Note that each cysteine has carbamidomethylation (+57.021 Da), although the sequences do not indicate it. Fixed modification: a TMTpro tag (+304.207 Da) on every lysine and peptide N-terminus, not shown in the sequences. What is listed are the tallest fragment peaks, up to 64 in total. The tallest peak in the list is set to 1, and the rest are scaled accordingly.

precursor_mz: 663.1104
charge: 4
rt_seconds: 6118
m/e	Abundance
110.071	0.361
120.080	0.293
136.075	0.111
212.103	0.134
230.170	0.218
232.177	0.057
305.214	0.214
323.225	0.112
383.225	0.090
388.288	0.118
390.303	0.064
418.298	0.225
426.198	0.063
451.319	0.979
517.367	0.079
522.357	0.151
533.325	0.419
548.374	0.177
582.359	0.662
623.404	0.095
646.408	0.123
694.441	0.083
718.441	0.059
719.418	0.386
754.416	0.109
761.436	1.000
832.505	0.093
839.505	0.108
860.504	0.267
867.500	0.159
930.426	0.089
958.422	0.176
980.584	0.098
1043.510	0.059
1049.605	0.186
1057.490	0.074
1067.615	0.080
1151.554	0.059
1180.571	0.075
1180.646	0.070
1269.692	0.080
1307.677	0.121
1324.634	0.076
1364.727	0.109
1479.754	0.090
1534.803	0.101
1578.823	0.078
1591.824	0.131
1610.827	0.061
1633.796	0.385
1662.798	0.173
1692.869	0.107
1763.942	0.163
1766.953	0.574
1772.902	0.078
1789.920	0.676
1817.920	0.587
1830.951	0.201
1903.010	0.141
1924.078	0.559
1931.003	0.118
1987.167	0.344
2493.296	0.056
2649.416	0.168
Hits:
* LDIDVPNVDVQGPELHMK with a sodium ion in place of a proton (+21.982 Da) (unlocalised): 90%
Protein: AHNAK nucleoprotein (Ahnak, E9Q616)
Observed mass: 2648.412 Da
Matched peaks: 110.071 (H immonium), 212.103 (int. PN), 305.214 (whole tag), 390.303 (a1), 418.298 (b1), 426.198 (int. DVPN), 451.319 (y1), 533.325 (b2), 582.359 (y2), 646.408 (b3), 719.418 (y3), 761.436 (b4), 832.505 (y4), 860.504 (b5), 1307.677 (b9), 1479.754 (y10), 1534.803 (b11), 1578.823 (y11), 1591.824 (b12), 1692.869 (y12), 1772.902 (y13-NH3), 1789.920 (y13), 1817.920 (b14), 1903.010 (a15), 1931.003 (b15), 2649.416 (precursor)

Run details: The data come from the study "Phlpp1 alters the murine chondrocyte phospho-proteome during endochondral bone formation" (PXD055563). The sample was sourced from Mus musculus. Proteins were subjected to digestion with trypsin. The spectra were recorded on Orbitrap Fusion Lumos.